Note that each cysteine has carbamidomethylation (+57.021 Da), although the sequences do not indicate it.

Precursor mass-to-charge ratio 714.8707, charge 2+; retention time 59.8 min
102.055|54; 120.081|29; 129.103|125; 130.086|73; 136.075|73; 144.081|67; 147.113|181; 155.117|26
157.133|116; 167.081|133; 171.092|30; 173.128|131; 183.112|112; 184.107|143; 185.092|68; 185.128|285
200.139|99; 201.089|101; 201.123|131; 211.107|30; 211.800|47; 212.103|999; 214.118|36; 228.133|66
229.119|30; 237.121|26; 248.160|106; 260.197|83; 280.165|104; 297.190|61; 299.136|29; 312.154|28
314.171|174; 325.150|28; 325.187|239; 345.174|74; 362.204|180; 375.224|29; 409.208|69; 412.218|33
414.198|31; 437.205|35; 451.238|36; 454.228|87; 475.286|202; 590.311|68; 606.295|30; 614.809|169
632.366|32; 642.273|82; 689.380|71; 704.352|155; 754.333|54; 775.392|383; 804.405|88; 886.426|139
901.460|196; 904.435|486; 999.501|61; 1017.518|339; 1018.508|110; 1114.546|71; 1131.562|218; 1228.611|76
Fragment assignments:
147.113 → y1
248.160 → y2
362.204 → y3
475.286 → y4
590.311 → y5
704.352 → y6
775.392 → y7
904.435 → y8
1017.518 → y9
1131.562 → y10
1228.611 → y11
614.809 → y11(2+)
201.123 → b2
412.218 → b4
129.103 → y1-18
130.086 → y1-17
345.174 → y3-17
886.426 → y8-18
999.501 → y9-18
606.295 → y11-17(2+)
183.112 → b2-18
280.165 → b3-18
173.128 → a2
167.081 → internal SP-18
184.107 → internal PN-28
185.092 → internal SP
200.139 → internal NI-28
201.089 → internal EA
212.103 → internal PN
228.133 → internal NI
229.119 → internal DL
299.136 → internal SPN
314.171 → internal IEA
325.187 → internal PNI
414.198 → internal ANDL
454.228 → internal PNIE
102.055 → imm E
Peptide matches: {"LSPNIEANDLNTK": "99%"}
Modifications: none
Share of listed intensity explained: 76%
Bond coverage: 11 of 12
Order taken from the database: L1-S2

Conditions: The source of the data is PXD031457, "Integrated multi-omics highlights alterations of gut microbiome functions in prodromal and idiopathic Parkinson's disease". Conditions of this sample: organism: human gut metagenome; material: feces; clinical group: idiopathic REM sleep behaviour disorder. The peptides result from digestion with trypsin. Acquisition instrument: Q Exactive HF.